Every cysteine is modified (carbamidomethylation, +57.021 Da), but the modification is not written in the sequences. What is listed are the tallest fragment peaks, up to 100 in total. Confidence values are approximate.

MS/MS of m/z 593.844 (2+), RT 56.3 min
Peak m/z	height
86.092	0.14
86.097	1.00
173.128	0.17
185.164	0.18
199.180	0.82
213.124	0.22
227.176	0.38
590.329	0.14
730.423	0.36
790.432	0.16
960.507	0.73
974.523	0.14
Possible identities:
#1 IITEANVTGIR (prob. 60%)
Peaks accounted for: y(7) = 730.423 | y(9) = 960.507 | b(2) = 227.176 | a(2) = 199.180 | imm. L/I = 86.097

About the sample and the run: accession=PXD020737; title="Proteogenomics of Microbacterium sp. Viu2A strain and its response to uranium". The sample was sourced from Microbacterium sp. Proteins separated briefly by SDS-PAGE, excised as polyacrylamide bands, trypsin-digested; peptides analysed by nanoLC-MS/MS on a Q Exactive HF with a 180-min gradient. Recorded for this sample: strain: Viu2A. The protein sample was treated with trypsin for digestion. Spectrometer: Q Exactive HF.